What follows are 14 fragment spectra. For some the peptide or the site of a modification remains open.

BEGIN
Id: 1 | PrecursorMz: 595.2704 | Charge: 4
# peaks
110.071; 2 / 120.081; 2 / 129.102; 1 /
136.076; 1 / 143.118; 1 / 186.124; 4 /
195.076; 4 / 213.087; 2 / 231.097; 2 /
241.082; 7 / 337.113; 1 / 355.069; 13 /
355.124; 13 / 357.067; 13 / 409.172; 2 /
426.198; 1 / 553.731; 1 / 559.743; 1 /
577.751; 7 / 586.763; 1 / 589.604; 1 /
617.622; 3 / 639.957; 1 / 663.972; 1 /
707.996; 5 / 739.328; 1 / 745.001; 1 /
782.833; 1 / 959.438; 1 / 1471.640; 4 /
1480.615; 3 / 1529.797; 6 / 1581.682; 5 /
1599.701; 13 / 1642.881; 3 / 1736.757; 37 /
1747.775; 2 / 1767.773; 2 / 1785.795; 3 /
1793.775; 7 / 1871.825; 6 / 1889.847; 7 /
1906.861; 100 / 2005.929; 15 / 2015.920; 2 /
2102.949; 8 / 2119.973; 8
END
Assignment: EENVGLHQTLDQTLNELNC(+57.02)I + a calcium ion in place of two protons (+37.947 Da) (site open) 40% or something else 60%
Neutral mass: 2377.052 Da
Marked peaks: 1471.640 (y12), 1599.701 (y13), 1736.757 (y14), 1906.861 (y16), 2005.929 (y17), 2119.973 (y18), 1581.682 (y13-H2O), 1889.847 (y16-NH3), 2102.949 (y18-NH3), 241.082 (b2-H2O), 355.124 (b3-H2O), 231.097 (a2), 110.071 (imm H)

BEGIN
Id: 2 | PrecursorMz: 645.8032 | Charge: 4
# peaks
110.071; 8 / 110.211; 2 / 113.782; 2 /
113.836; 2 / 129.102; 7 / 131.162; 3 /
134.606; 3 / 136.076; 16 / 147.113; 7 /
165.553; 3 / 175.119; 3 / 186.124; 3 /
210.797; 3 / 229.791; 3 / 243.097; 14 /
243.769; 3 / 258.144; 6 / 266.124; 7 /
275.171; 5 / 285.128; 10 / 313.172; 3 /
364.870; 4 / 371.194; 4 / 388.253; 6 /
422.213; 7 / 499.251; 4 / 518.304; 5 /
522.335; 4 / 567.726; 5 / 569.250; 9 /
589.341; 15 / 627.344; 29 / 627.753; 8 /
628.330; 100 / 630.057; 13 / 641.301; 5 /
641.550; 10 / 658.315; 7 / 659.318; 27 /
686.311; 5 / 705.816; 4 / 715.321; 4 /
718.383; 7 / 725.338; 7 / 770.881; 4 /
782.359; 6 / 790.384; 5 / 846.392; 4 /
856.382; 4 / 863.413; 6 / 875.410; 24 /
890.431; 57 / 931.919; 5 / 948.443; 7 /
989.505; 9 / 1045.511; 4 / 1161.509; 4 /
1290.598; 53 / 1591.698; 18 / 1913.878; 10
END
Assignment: unknown
Neutral mass: 2579.184 Da

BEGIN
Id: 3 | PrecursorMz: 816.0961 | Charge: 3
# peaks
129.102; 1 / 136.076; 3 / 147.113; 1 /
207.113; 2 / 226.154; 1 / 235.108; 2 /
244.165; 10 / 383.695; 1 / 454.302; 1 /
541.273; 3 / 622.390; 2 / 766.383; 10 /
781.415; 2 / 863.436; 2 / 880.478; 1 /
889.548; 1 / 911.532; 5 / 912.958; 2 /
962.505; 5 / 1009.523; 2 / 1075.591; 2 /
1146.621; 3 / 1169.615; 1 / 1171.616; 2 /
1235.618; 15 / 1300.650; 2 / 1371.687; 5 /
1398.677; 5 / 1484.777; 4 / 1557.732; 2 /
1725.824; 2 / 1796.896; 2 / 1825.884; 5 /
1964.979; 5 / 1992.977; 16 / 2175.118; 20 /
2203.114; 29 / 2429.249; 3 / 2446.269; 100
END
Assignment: RSPEAPQPVIAMEEPAVPAPLPK with a sodium ion in place of a proton (+21.982 Da); the site is not settled 90%
Neutral mass: 2445.266 Da
Marked peaks: 147.113 (y1), 244.165 (y2), 454.302 (y4), 622.390 (y6), 889.548 (y9), 1169.615 (y11), 1300.650 (y12), 1371.687 (y13), 1484.777 (y14), 541.273 (b5), 766.383 (b7), 383.695 (b7^2+), 863.436 (b8), 962.505 (b9), 1075.591 (b10), 1146.621 (b11), 1557.732 (b14), 1725.824 (b16), 1992.977 (b19), 2203.114 (b21), 129.102 (y1-H2O), 226.154 (y2-H2O), 1964.979 (a19), 2175.118 (a21), 2446.269 (parent)

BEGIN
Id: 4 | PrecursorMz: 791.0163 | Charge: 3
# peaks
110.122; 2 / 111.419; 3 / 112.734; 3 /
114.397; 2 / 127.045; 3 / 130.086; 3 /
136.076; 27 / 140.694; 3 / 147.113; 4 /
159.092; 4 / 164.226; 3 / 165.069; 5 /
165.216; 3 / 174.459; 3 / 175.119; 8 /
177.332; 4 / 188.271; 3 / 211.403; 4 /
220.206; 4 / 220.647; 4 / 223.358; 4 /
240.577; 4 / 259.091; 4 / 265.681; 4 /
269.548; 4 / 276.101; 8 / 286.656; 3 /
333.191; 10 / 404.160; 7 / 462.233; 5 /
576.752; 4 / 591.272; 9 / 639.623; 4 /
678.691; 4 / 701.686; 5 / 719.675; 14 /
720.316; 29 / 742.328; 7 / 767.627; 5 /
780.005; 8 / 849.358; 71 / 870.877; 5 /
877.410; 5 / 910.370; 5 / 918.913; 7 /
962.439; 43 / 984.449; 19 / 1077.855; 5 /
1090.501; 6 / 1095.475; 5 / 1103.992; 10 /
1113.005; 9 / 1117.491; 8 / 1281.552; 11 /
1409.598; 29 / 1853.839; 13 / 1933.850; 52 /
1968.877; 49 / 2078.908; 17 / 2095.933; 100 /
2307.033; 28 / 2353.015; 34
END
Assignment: M(+15.99)QQNIQELEEQLEEEESAR + a sodium ion in place of a proton (+21.982 Da) (site open) 90%
Neutral mass: 2370.027 Da
Marked peaks: 175.119 (y1), 333.191 (y3), 462.233 (y4), 591.272 (y5), 720.316 (y6), 849.358 (y7), 962.439 (y8), 1090.501 (y9), 742.328 (y12^2+), 870.877 (y14^2+), 1853.839 (y15), 984.449 (y16^2+), 2095.933 (y17), 276.101 (b2), 404.160 (b3), 1281.552 (b10), 1409.598 (b11), 918.913 (y15-NH3^2+), 2078.908 (y17-NH3), 1103.992 (y18-NH3^2+), 259.091 (internal-EE)

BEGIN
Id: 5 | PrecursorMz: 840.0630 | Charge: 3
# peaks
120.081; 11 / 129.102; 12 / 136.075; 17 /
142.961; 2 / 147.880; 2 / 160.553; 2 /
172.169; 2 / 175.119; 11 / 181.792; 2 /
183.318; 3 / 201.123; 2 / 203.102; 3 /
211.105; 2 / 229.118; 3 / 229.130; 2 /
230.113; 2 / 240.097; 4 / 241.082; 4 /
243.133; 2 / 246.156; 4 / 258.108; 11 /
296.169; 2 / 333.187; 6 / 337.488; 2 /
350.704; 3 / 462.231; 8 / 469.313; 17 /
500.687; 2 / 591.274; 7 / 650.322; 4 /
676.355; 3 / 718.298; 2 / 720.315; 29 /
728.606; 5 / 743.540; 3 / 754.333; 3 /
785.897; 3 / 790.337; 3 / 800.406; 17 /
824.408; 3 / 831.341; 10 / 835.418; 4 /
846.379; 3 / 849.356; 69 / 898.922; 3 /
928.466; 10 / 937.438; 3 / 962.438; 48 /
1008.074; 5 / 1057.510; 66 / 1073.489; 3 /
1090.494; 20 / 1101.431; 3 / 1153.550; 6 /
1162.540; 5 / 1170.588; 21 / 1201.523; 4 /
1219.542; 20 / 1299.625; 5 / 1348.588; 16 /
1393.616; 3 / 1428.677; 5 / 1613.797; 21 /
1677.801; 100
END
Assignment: KM(+57.02)QQNIQELEEQLEEEESAR 65% or something else 35%
Neutral mass: 2517.167 Da
Marked peaks: 175.119 (y1), 246.156 (y2), 333.187 (y3), 462.231 (y4), 591.274 (y5), 720.315 (y6), 849.356 (y7), 962.438 (y8), 1090.494 (y9), 1219.542 (y10), 1348.588 (y11), 800.406 (b6), 928.466 (b7), 1057.510 (b8), 1170.588 (b9), 1299.625 (b10), 650.322 (b10^2+), 1428.677 (b11), 835.418 (b13^2+), 229.130 (y2-NH3), 831.341 (y7-H2O), 1201.523 (y10-H2O), 1153.550 (b9-NH3), 230.113 (internal-QE-CO), 240.097 (internal-QE-H2O), 243.133 (internal-EL), 258.108 (internal-QE)

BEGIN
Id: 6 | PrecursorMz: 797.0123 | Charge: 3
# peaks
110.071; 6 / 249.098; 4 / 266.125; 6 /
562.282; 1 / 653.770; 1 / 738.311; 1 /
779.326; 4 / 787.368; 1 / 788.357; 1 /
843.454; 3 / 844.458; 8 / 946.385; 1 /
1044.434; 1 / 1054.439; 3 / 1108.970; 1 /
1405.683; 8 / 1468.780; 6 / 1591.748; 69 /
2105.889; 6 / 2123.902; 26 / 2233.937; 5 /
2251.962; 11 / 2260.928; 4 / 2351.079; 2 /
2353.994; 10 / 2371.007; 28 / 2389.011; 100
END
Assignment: HQGVMVGMGQKDSYVGDEAQSK + a calcium ion in place of two protons (+37.947 Da) (site open) 40% or something else 60%
Neutral mass: 2388.015 Da
Marked peaks: 562.282 (y5), 2123.902 (y20), 2251.962 (y21), 266.125 (b2), 653.770 (b12^2+), 2105.889 (y20-H2O), 2233.937 (y21-H2O), 249.098 (b2-NH3), 2389.011 (parent), 110.071 (imm H)

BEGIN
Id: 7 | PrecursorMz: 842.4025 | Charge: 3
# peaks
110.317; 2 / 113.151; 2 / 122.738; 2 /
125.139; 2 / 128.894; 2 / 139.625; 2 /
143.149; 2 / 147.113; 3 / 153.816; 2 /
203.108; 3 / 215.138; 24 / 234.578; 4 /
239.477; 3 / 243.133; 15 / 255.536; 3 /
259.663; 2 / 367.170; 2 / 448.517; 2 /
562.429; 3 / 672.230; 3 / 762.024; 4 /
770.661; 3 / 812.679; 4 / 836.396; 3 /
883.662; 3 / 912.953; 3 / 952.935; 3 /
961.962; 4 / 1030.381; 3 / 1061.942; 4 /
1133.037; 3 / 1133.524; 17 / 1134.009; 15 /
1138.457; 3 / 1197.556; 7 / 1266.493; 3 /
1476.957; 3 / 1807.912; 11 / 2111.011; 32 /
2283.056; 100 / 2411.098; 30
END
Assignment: none found
Neutral mass: 2524.186 Da

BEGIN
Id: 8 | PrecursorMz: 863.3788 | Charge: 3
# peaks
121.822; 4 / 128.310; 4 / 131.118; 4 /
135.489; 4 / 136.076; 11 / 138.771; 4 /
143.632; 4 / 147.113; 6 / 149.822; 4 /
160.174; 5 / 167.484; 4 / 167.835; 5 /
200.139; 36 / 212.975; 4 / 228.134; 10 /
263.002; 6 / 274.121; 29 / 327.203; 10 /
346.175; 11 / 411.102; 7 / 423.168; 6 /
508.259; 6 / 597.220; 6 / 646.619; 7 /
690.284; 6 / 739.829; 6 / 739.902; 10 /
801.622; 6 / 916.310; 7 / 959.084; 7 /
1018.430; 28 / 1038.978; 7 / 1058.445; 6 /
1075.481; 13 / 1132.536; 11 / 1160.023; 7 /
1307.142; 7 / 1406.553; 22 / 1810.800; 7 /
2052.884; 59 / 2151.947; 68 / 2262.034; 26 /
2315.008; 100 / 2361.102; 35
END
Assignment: unassigned
Neutral mass: 2587.115 Da

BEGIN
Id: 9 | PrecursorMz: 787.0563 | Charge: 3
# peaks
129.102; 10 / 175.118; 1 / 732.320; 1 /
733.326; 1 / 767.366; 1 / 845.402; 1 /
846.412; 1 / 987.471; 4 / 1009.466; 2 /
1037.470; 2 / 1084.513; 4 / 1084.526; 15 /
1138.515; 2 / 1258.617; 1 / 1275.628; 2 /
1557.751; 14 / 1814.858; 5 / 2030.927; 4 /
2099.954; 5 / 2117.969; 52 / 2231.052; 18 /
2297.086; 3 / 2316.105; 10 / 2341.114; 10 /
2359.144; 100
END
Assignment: no peptide assigned
Neutral mass: 2358.147 Da

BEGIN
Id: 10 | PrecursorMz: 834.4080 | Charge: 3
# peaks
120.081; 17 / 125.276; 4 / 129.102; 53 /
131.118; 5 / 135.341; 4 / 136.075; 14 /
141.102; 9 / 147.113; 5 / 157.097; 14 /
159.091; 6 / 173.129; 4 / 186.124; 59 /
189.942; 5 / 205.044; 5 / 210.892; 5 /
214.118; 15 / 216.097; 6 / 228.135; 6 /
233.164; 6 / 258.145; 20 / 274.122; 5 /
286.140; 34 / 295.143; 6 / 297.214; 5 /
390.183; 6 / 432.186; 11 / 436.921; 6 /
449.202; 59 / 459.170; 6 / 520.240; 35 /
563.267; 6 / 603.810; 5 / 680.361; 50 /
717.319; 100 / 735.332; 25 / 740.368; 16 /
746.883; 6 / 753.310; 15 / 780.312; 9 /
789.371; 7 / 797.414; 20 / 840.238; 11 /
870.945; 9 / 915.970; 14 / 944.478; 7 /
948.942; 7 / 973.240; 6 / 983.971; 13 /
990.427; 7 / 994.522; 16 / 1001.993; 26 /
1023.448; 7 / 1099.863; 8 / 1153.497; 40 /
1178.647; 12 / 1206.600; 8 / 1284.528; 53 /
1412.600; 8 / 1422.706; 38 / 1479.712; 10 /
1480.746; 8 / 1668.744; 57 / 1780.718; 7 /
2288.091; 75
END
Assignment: GVDDLDFFIGDEAIEK(+57.02)PTYATK 25% or GVDDLDFFIGDEAIE(+57.02)KPTYATK 10% or something else 65%
Neutral mass: 2500.202 Da
Marked peaks, assuming the first: 147.113 (y1), 680.361 (y6), 994.522 (y8), 1178.647 (y10), 1422.706 (y12), 740.368 (y13^2+), 157.097 (b2), 129.102 (a2), 286.140 (internal-IGD), 459.170 (internal-DDLD), 120.081 (imm F), 136.075 (imm Y)

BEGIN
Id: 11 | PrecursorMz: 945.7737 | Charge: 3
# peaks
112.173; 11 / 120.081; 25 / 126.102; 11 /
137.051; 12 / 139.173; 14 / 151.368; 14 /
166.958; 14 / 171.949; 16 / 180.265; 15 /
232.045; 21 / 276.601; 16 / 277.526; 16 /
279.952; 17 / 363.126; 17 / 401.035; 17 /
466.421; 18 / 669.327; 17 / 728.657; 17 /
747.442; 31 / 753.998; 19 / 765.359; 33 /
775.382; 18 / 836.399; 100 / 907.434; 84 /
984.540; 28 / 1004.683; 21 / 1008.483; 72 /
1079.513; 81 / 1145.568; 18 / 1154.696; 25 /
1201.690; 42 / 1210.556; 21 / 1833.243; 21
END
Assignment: EKLC(+57.02)YVALDFEQEMATAASSS(+27.99)SLEK 10% or EKLC(+57.02)YVALDFEQEMATAASSSS(+27.99)LEK 10% or EKLC(+57.02)YVALDFEQEMATAASS(+27.99)SSLEK 10% or EKLC(+57.02)YVALDFEQEMATAAS(+27.99)SSSLEK 10% or something else 60%
Neutral mass: 2834.299 Da
Marked peaks, assuming the first: 765.359 (y7), 836.399 (y8), 907.434 (y9), 1008.483 (y10), 1079.513 (y11), 1210.556 (y12), 775.382 (b6-H2O), 120.081 (imm F)

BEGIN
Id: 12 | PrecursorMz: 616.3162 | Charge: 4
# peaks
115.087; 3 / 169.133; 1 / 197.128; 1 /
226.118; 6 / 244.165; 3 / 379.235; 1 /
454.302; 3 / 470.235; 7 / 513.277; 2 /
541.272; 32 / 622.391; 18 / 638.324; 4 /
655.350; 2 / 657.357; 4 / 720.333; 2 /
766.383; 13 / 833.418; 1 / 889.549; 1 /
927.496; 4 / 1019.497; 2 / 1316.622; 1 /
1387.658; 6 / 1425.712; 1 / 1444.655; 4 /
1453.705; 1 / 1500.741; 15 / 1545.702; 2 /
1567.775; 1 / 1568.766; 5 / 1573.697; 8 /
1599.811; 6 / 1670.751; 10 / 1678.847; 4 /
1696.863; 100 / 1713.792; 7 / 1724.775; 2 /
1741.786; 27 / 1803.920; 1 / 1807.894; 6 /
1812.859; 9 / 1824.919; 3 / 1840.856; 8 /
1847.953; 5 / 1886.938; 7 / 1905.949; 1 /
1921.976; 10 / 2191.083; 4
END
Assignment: RSPEAPQPVIAMEEPAVPAPLPK + a calcium ion in place of two protons (+37.947 Da) (site open) 90%
Neutral mass: 2461.236 Da
Marked peaks: 244.165 (y2), 454.302 (y4), 622.391 (y6), 889.549 (y9), 1316.622 (y12), 1387.658 (y13), 1500.741 (y14), 1599.811 (y15), 1696.863 (y16), 1824.919 (y17), 1921.976 (y18), 470.235 (b4), 541.272 (b5), 638.324 (b6), 766.383 (b7), 1573.697 (b14), 1670.751 (b15), 1741.786 (b16), 1840.856 (b17), 1678.847 (y16-H2O), 1807.894 (y17-NH3), 1724.775 (b16-NH3), 513.277 (a5), 1545.702 (a14), 1713.792 (a16), 1812.859 (a17), 169.133 (internal-PV-CO), 197.128 (internal-PV), 226.118 (internal-PQ), 379.235 (internal-PAPL)

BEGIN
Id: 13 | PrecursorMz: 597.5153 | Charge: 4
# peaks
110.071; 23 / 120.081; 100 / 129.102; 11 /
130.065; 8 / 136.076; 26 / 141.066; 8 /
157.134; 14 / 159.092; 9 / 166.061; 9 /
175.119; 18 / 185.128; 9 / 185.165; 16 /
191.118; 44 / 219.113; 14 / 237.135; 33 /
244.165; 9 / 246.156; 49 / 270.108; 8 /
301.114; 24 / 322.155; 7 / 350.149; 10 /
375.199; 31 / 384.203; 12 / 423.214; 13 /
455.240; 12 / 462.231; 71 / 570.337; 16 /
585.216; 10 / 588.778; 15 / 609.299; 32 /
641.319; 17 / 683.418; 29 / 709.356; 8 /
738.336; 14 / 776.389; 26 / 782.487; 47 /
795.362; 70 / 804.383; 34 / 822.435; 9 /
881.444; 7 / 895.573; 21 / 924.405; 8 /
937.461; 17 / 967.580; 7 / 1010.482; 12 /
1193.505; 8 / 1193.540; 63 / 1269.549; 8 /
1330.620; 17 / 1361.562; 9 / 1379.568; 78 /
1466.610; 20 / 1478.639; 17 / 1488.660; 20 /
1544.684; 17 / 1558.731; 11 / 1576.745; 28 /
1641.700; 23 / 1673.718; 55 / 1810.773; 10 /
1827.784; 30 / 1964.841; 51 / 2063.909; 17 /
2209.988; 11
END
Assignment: AFVHWYVGEGM(+57.02)EEGEFSEAR 25% or AFVHWYVGE(+57.02)GMEEGEFSEAR 25% or AFVHWYVGEGME(+57.02)EGEFSEAR 20% or something else 30%
Neutral mass: 2386.032 Da
Marked peaks, assuming the first: 175.119 (y1), 246.156 (y2), 375.199 (y3), 462.231 (y4), 609.299 (y5), 738.336 (y6), 795.362 (y7), 924.405 (y8), 219.113 (b2), 455.240 (b4), 641.319 (b5), 804.383 (b6), 191.118 (a2), 776.389 (a6), 384.203 (internal-FVH), 423.214 (internal-VHW), 110.071 (imm H), 120.081 (imm F), 136.076 (imm Y), 159.092 (imm W)

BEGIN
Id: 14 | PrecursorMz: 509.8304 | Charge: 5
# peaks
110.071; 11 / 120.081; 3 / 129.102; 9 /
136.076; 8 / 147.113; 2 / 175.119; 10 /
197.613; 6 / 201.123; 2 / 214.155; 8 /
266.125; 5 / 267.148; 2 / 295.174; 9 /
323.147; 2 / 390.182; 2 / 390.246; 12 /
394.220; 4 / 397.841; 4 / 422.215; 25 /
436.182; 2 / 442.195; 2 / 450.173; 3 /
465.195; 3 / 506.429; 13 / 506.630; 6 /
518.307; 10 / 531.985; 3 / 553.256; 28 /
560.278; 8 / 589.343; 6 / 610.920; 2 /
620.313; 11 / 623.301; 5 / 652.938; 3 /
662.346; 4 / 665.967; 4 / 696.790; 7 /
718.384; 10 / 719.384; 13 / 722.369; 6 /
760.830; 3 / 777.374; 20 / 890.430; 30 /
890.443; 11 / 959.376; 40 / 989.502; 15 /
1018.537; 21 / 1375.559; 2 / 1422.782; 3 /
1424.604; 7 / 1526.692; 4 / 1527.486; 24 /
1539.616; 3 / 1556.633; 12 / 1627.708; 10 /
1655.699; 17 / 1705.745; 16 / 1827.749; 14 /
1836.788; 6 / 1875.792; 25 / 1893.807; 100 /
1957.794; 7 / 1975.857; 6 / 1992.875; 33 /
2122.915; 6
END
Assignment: HQGVMVGMGQKDSYVGDEAQSKR + a calcium ion in place of two protons (+37.947 Da) (site open) 90%
Neutral mass: 2544.116 Da
Marked peaks: 175.119 (y1), 390.246 (y3), 518.307 (y4), 589.343 (y5), 295.174 (y5^2+), 718.384 (y6), 890.430 (y8), 989.502 (y9), 696.790 (y12^2+), 760.830 (y13^2+), 1705.745 (y15), 1836.788 (y16), 1893.807 (y17), 1992.875 (y18), 266.125 (b2), 323.147 (b3), 422.215 (b4), 553.256 (b5), 436.182 (b12^3+), 465.195 (b13^3+), 1556.633 (b14), 1655.699 (b15), 1827.749 (b17), 652.938 (b18^3+), 1875.792 (y17-H2O), 1975.857 (y18-NH3), 1375.559 (b13-H2O), 1539.616 (b14-NH3), 394.220 (a4), 1627.708 (a15), 506.429 (parent-NH3^5+), 110.071 (imm H), 136.076 (imm Y), 506.630 (parent-NH3^5+ isotope)

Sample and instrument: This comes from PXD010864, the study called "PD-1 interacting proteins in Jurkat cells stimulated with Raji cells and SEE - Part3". The sample material stems from Homo sapiens. The digesting enzyme was trypsin. The peptides were measured on Orbitrap Fusion Lumos. The software merged each recognised isotope cluster into one peak at charge 1.